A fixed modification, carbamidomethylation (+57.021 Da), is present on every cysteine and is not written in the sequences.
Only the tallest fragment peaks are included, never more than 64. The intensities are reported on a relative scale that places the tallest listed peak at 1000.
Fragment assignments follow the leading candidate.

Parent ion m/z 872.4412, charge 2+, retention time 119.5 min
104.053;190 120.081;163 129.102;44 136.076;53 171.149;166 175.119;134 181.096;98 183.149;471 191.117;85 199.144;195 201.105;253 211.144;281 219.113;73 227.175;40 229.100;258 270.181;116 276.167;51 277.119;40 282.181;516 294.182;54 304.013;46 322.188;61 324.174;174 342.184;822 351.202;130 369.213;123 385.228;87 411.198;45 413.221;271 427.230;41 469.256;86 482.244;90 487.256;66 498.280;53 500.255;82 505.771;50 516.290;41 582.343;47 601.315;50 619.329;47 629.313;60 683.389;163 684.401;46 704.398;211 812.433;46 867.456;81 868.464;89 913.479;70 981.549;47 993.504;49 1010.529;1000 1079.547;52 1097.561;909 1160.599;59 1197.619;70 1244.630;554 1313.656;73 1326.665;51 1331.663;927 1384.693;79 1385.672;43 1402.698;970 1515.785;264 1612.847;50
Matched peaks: 175.119 [y1], 322.188 [y2], 469.256 [y3], 582.343 [y4], 683.389 [y5], 812.433 [y6], 913.479 [y7], 1010.529 [y8], 505.771 [y8++], 1097.561 [y9], 1244.630 [y10], 1331.663 [y11], 1402.698 [y12], 1515.785 [y13], 1612.847 [y14], 229.100 [b2], 342.184 [b3], 413.221 [b4], 500.255 [b5], 993.504 [y8-NH3], 1079.547 [y9-H2O], 1313.656 [y11-H2O], 1384.693 [y12-H2O], 1385.672 [y12-NH3], 324.174 [b3-H2O], 482.244 [b5-H2O], 629.313 [b6-H2O], 201.105 [a2], 385.228 [a4], 183.149 [int(PI-CO)], 211.144 [int(PI)], 282.181 [int(PIA)], 369.213 [int(PIAS)], 104.053 [Imm-M], 120.081 [Imm-F]
Proposed sequence: MPIASFSPTETLFFR
Confidence in the match: firm, 99%
Elemental formula: C82H122N18O22S | Bonds covered: 14 of 14 | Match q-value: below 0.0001 | Protein: Tetratricopeptide repeat protein (HCCG_01003, A0ABN0BA97) | Residues: 64-78 | Taxon: Helicobacter cinaedi | Residues whose order the peaks leave open: none

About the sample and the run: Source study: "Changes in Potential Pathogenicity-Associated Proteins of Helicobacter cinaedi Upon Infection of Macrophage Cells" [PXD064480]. Sample origin: Helicobacter cinaedi CCUG 18818 = ATCC BAA-847. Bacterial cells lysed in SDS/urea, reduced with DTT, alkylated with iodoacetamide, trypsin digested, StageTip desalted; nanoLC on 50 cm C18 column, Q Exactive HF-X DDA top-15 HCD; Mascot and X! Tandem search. Sample details: strain: ATCC BAA-847. The protease used was trypsin.